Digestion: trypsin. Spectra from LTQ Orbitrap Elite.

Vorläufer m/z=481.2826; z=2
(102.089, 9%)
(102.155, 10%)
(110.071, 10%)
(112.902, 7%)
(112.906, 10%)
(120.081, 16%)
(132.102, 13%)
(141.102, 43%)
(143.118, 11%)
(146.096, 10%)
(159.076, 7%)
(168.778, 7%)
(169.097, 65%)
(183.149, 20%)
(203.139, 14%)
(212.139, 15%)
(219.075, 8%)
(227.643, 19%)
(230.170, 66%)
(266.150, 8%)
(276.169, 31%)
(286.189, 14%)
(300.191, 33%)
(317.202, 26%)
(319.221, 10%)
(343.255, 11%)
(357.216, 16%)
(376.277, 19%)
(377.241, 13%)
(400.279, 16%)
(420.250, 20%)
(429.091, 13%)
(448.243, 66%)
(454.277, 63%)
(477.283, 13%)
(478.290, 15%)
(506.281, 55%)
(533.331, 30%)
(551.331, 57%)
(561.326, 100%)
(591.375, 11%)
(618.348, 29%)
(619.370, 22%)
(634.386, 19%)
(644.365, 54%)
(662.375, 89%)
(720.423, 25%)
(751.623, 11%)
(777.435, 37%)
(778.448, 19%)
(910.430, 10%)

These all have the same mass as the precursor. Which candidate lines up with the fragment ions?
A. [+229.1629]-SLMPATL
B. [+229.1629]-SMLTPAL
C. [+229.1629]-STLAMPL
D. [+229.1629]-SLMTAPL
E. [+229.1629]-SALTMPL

Which one? B, [+229.1629]-SMLTPAL.

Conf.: 0.99
Matched peaks: y1 at 132.10; y2 at 203.14; y3 at 300.19; b1 at 317.20; b2 at 448.24; b3 at 561.33; b4 at 662.38; b4-H2O at 644.37; a2 at 420.25; a3 at 533.33; whole tag at 230.17